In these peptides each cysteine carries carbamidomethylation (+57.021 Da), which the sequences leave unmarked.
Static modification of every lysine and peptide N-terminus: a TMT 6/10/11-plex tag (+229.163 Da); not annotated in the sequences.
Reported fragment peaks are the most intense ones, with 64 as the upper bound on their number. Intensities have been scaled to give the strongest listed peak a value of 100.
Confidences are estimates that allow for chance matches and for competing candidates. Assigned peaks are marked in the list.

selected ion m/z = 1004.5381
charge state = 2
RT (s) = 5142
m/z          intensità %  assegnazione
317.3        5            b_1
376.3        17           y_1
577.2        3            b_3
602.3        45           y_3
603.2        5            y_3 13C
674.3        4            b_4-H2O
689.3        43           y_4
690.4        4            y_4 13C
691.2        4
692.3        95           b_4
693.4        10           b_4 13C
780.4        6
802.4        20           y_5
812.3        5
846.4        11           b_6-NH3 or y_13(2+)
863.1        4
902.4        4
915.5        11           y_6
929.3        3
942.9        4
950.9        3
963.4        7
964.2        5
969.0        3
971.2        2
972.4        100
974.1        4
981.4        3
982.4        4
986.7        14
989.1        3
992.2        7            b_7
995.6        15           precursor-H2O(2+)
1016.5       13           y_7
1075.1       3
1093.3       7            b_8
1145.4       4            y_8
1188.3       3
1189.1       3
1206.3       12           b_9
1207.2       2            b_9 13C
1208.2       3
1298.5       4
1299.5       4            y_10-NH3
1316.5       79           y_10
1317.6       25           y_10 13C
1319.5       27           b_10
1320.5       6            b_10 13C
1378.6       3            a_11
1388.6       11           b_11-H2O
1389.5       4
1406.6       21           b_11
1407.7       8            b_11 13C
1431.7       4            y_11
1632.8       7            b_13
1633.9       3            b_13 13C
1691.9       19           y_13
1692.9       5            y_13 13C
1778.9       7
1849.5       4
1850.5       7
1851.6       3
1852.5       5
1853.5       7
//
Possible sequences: {"SPYDGNETLLSPEK": 0.99}
Modifications: only the fixed ones
Intensity explained: 71%
Bond coverage: 10 of 13
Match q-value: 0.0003
Protein: Queuine tRNA-ribosyltransferase catalytic subunit 1 (QTRT1, Q9BXR0)
Residues: 129-142
Organism: Homo sapiens
Precursor neutral mass: 2007.062 Da
Order not fixed by the main ion series: P2-Y3, G5-N6, P12-E13

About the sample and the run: The material is from Homo sapiens. Sample conditions: run type: fraction series; material: hiPSC-derived pancreatic endocrine cells and adult pancreatic islets (mixed in TMT pool); extract: basic pH reversed-phase peptide fraction. Protease for the digest: trypsin. Instrument used: Orbitrap Fusion. Fragmentation used: CID. Fragment tolerance: 0.5 m/z.